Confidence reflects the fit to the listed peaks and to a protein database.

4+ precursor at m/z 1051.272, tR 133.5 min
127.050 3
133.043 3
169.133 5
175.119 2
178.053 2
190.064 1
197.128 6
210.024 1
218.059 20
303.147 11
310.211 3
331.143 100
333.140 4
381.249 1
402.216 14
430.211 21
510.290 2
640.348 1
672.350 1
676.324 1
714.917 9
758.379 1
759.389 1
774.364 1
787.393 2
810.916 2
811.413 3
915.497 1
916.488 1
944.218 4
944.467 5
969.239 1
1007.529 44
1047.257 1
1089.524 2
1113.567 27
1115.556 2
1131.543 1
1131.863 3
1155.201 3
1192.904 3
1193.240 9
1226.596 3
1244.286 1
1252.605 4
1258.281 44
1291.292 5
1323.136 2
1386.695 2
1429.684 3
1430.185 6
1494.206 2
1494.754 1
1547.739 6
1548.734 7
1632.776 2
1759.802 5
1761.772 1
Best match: C[Carbamidomethyl]GLVPVLAENYKSQQSSDPDPNC[Carbamidomethyl]VDRPVEGYLAVAVVR (90%)
Monoisotopic mass: 4201.0572 Da; Cleavages seen: 10 of 37; Taxon: Homo sapiens
Peak annotations: 133.043 [a1+], 169.133 [VP-CO internal], 175.119 [y1+], 190.064 [a2+], 197.128 [VP internal], 218.059 [b2+], 303.147 [a3+], 310.211 [LVP internal], 331.143 [b3+], 381.249 [PVLA internal], 402.216 [a4+], 430.211 [b4+], 510.290 [PVLAE internal], 714.917 [y13++], 1007.529 [y18++], 1113.567 [y20++], 1131.543 [y30+++], 1192.904 [y32+++], 1193.240 [y32+++ isotope], 1258.281 [y34+++], 1429.684 [y26++], 1430.185 [y26++ isotope]

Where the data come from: This sample is of Homo sapiens origin. Digestion protease: trypsin. Ion dissociation was performed by HCD.